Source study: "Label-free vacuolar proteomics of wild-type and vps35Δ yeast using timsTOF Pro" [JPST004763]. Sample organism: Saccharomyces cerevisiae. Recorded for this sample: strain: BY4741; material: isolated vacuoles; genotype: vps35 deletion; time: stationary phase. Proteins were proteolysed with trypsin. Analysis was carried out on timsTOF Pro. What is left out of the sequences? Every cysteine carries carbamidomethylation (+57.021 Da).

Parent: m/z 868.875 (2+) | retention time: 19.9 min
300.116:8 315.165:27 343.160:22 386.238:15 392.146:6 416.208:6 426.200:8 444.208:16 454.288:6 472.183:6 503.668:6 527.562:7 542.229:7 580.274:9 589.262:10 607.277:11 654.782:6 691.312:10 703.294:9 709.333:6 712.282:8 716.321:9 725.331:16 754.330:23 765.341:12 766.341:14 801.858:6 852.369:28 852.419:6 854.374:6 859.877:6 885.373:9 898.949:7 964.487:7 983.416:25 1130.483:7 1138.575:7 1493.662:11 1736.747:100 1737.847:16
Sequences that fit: {"GEGVTYFMSGVTDDMK": "highly likely"}
Modified residues: none | Elemental formula: C74H113N17O27S2 | Theoretical neutral mass: 1735.7433 Da | Share of listed intensity explained: 60% | Bond coverage: 7 of 15 | Species: Saccharomyces cerevisiae
Ion assignments:
ion	m/z
precursor	1736.75
y8	852.37
a4	315.17
y9	983.42
b7	754.33
b4	343.16
b5	444.21
y7	765.34
y13	1493.66
b6	607.28
b6-H2O	589.26
b8	885.37
b5-H2O	426.20
y10	1130.48
precursor-H2O++	859.88